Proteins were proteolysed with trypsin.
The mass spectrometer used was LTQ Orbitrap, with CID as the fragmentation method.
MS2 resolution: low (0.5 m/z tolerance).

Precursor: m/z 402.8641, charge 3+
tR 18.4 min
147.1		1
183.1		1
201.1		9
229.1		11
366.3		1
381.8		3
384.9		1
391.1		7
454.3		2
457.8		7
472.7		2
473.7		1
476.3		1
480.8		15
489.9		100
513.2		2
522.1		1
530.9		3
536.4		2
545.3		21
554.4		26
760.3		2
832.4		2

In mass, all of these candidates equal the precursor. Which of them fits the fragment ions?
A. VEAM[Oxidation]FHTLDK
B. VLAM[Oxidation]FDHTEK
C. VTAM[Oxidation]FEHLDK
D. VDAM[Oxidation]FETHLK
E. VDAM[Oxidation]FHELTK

VEAM[Oxidation]FHTLDK, choice A. Looking at matched b and y ions, we get 10 for A, 3 for B, 5 for C, 4 for D and 4 for E.

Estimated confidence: secure, 99%
Peak assignments:
* 147.1 = y1
* 201.1 = a2
* 229.1 = b2
* 476.3 = y4
* 480.8 = y8-H2O++
* 489.9 = y8++
* 530.9 = b9++
* 545.3 = y9-H2O++
* 554.4 = y9++
* 832.4 = b7